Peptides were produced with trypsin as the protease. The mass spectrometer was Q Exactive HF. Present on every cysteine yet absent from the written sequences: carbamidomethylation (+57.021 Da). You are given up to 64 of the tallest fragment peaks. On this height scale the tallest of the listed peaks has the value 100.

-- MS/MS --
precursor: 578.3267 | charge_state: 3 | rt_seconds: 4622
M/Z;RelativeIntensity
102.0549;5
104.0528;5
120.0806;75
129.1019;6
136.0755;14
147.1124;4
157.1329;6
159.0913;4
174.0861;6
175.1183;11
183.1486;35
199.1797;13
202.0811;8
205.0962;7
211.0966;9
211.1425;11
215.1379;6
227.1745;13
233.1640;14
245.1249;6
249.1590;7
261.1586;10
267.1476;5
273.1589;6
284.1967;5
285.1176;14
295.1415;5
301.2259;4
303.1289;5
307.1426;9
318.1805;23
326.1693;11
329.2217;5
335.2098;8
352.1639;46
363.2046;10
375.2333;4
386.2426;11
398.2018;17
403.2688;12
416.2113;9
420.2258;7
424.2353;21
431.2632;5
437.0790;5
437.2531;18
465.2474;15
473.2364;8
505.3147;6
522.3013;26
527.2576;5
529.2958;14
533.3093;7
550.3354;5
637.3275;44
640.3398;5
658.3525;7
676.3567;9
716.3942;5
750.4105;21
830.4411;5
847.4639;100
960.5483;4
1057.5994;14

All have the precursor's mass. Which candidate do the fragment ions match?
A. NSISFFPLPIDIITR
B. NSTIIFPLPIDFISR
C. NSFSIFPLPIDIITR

The answer is B.

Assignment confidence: 0.99
Fragment matches: 847.46 y7; 120.08 immonium F; 637.33 y5; 183.15 int(PL-CO); 522.30 y4; 750.41 y6; 424.24 y7 2+; 398.20 b4-H2O; 529.30 b5; 285.12 b3-H2O; 1057.60 y9; 233.16 int(IF-CO); 199.18 int(II-CO); 227.17 int(II); 326.17 int(PID); 211.14 int(PL); 175.12 y1; 261.16 int(IF); 416.21 b4; 676.36 b6; 473.24 int(PIDF); 202.08 b2; 658.35 b6-H2O; 245.12 y2-NH3; 174.09 a2; 215.14 int(TI); 303.13 b3; 830.44 y7-NH3; 375.23 y3; 960.55 y8